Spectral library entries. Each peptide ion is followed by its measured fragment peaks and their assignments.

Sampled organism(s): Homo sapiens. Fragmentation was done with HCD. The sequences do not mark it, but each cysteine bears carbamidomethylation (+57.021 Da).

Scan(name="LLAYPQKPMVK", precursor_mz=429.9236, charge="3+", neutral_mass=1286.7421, msms=[(120.081, 3), (129.103, 9, "y1-H2O"), (130.087, 6, "y1-NH3"), (136.076, 37, "Y immonium"), (147.113, 10, "y1"), (149.045, 6), (157.134, 4, "internal LA-CO"), (167.056, 11), (185.129, 6, "internal LA"), (199.181, 41, "a2"), (207.114, 28, "internal AY-CO"), (208.954, 7), (225.044, 3), (226.119, 11, "internal PQ"), (227.176, 11, "b2"), (229.100, 3, "internal PM"), (235.108, 5, "internal AY"), (246.182, 4, "y2"), (328.171, 4, "internal PMV"), (341.018, 11), (342.997, 4), (354.215, 7, "internal PQK"), (359.030, 100), (361.027, 6), (396.727, 4), (405.242, 6), (414.245, 72, "y7²⁺"), (456.266, 4, "y4-H2O"), (474.276, 25, "y4"), (495.777, 13, "y8²⁺"), (531.295, 7, "y9²⁺"), (587.839, 7, "y10²⁺"), (602.371, 10, "y5"), (672.440, 3), (673.405, 3), (681.377, 10, "internal PQKPMV"), (713.404, 2, "y6-NH3"), (730.430, 6, "y6"), (744.443, 5), (827.482, 50, "y7")])
Conf.: secure

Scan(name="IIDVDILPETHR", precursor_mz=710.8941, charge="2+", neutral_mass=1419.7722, msms=[(110.071, 15, "H immonium"), (120.081, 24), (129.102, 23), (136.075, 12), (147.112, 10), (173.128, 11), (175.119, 21, "y1"), (187.107, 5), (199.180, 57, "a2"), (201.122, 13, "internal ID-CO"), (227.175, 19, "b2"), (229.118, 10, "internal ID"), (233.164, 9), (244.165, 39), (249.123, 5), (261.159, 5), (272.171, 6), (277.117, 6), (330.128, 9, "internal DVD"), (337.021, 16), (342.202, 47, "b3"), (413.272, 5), (443.210, 17, "internal IDVD"), (556.299, 23, "b5"), (566.301, 5), (639.320, 100, "y5"), (669.376, 12, "b6"), (752.404, 49, "y6"), (770.910, 5), (771.415, 5), (865.482, 32, "y7"), (935.529, 5), (943.037, 11), (979.998, 11), (980.514, 60, "y8"), (986.510, 9), (1079.565, 16), (1080.585, 10), (1194.605, 60, "y10"), (1195.624, 32)])
Conf.: secure

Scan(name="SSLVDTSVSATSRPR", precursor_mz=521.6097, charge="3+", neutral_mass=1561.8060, msms=[(129.102, 10), (136.075, 8), (143.118, 11), (147.076, 14, "a2"), (173.128, 17, "internal SL-CO"), (175.071, 14, "b2"), (175.119, 20, "y1"), (185.165, 18), (189.087, 8, "internal TS"), (201.123, 7, "internal SL"), (214.144, 18), (219.113, 8), (242.149, 7), (243.109, 8), (267.116, 9), (270.145, 50, "b3-H2O"), (272.171, 12, "y2"), (286.103, 13), (288.155, 11, "b3"), (345.212, 6), (385.172, 8), (390.177, 6), (391.161, 12), (437.249, 7, "y8²⁺"), (480.764, 19, "y9²⁺"), (531.288, 66, "y10²⁺"), (579.796, 17, "y11-H2O²⁺"), (588.801, 100, "y11²⁺"), (599.325, 7, "y5-NH3"), (616.357, 6, "y5"), (629.330, 7, "y12-H2O²⁺"), (638.335, 87, "y12²⁺"), (670.365, 6, "y6-NH3"), (686.393, 14), (694.877, 35, "y13²⁺"), (757.394, 24, "y7-NH3"), (774.421, 20, "y7"), (801.421, 8), (856.465, 6, "y8-NH3"), (929.495, 7)])
Conf.: secure